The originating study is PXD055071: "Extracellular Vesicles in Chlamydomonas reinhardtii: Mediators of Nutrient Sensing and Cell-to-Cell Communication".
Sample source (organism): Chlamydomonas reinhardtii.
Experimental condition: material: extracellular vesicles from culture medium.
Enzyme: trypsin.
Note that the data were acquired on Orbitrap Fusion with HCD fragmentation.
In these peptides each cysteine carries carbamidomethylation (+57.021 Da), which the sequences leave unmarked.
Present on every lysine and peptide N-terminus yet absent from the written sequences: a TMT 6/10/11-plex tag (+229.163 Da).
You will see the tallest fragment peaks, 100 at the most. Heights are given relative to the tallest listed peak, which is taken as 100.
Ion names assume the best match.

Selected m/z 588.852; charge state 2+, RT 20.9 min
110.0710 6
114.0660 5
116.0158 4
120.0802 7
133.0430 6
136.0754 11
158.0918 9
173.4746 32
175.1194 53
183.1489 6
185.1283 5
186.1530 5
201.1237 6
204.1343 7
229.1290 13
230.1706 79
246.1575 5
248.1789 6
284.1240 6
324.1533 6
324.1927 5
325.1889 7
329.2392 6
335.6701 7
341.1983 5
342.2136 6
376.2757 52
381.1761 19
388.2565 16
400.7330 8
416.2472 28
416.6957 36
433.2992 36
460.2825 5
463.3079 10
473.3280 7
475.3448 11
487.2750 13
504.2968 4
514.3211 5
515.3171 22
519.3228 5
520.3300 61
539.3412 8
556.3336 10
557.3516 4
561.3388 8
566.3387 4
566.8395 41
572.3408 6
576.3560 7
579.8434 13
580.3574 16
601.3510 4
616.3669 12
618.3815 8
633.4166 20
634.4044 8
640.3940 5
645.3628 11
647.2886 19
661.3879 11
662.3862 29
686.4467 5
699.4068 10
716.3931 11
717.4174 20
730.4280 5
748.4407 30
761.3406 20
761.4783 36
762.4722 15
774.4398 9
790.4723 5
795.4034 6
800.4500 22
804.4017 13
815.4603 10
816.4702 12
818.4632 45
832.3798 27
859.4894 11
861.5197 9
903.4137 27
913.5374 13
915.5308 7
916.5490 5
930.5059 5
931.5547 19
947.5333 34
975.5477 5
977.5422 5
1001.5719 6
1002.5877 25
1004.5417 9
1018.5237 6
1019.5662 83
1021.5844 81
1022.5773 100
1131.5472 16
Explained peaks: 175.1194 [y1], 246.1575 [y2], 460.2825 [y4], 561.3388 [y5], 662.3862 [y6], 416.2472 [b1], 515.3171 [b2], 616.3669 [b3], 717.4174 [b4], 818.4632 [b5], 931.5547 [b6], 1002.5877 [b7], 158.0918 [y1-NH3], 229.1290 [y2-NH3], 342.2136 [y3-NH3], 645.3628 [y6-NH3], 699.4068 [b4-H2O], 800.4500 [b5-H2O], 913.5374 [b6-H2O], 388.2565 [a1], 790.4723 [a5], 579.8434 [precursor-H2O^2], 230.1706 [whole tag]
Peptide call: WVTTTIAR
Probability correct: 0.99
Also possible: nothing close
PTMs: only the fixed ones
Formula: C51[13C]4H90N13[15N]O14
Source protein: Alpha-2-macroglobulin domain-containing protein (CHLRE_16g677205v5, A0A2K3CVV5)
Protein positions: 109-116
Neutral mass: 1175.689 Da
Order taken from the database: none